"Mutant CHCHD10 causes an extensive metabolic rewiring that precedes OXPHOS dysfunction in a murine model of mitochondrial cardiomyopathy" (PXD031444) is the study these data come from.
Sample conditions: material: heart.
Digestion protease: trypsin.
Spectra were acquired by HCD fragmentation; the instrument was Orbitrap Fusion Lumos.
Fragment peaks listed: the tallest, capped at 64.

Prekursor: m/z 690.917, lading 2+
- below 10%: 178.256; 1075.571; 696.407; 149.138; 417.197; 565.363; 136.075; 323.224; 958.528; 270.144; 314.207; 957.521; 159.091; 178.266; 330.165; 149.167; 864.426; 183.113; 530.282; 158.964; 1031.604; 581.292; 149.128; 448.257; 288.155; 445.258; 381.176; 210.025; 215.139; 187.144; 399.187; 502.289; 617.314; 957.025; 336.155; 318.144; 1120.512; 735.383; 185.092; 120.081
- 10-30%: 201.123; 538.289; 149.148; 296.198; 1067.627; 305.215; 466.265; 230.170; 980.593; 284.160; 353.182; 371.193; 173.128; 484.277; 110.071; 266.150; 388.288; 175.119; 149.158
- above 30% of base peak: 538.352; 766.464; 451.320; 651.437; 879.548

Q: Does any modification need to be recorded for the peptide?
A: Yes. The peptide carries the following: a TMTpro tag on K10.

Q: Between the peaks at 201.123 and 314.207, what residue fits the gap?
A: Between the peaks lies a gap of 113.084, matching leucine or isoleucine (L/I), for which the residue mass is 113.084.

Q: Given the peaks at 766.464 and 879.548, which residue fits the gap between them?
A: The difference is 113.084, which corresponds to leucine or isoleucine (L/I), residue mass 113.084.

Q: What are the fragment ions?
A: {"173.13": "a2", "183.11": "b2-H2O", "187.14": "int. TL-CO", "201.12": "b2", "215.14": "int. TL", "270.14": "int. SLS-H2O", "288.16": "int. SLS", "296.20": "b3-H2O", "305.22": "cleaved tag", "314.21": "b3", "330.17": "int. TLD", "417.20": "int. STLD", "451.32": "y1", "484.28": "b5-H2O", "502.29": "b5", "538.35": "y2", "651.44": "y3", "766.46": "y4", "879.55": "y5", "980.59": "y6", "1067.63": "y7"}

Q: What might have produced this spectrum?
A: ISLSTLDLSK(tmtpro) (confidence 0.99)

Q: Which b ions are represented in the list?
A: b2, b3 and b5.

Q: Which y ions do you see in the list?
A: y1, y2, y3, y4, y5, y6 and y7.